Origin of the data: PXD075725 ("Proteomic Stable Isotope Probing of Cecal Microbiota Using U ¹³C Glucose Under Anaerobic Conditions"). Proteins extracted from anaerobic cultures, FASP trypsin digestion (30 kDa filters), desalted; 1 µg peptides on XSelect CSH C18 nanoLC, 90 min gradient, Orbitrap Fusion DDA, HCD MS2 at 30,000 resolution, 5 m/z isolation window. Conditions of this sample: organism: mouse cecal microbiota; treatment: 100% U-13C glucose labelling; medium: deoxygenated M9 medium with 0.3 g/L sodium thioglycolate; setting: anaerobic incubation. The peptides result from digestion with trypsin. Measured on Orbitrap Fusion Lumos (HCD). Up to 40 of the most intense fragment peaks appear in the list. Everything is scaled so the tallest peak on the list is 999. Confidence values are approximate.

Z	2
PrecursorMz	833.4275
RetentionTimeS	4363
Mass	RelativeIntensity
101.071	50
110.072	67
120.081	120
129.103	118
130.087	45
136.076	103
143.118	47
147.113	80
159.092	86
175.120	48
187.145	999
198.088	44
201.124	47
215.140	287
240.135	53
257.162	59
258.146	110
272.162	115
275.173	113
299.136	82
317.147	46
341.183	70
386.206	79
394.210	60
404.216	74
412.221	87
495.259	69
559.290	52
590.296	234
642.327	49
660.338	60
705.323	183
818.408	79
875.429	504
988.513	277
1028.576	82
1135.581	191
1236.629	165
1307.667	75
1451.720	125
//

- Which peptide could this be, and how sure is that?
  TLGSATFLGLDWEQK
Reliability: 99%

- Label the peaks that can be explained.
  101.071 [Q immonium] | 120.081 [F immonium] | 129.103 [y1-H2O] | 130.087 [y1-NH3] | 147.113 [y1] | 159.092 [W immonium] | 187.145 [a2] | 215.140 [b2] | 257.162 [y2-H2O] | 258.146 [y2-NH3] | 272.162 [b3] | 275.173 [y2] | 317.147 [internal GSAT] | 341.183 [b4-H2O] | 386.206 [y3-H2O] | 404.216 [y3] | 412.221 [b5-H2O] | 559.290 [y9-H2O²⁺] | 590.296 [y4] | 660.338 [b7-H2O] | 705.323 [y5] | 818.408 [y6] | 875.429 [y7] | 988.513 [y8] | 1135.581 [y9] | 1236.629 [y10] | 1307.667 [y11] | 1451.720 [y13]

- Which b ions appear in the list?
  b2 and b3.

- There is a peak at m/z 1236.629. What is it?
  The ion y10 gives the peak at m/z 1236.629; it corresponds to the last 10 residues (TFLGLDWEQK), charge 1+.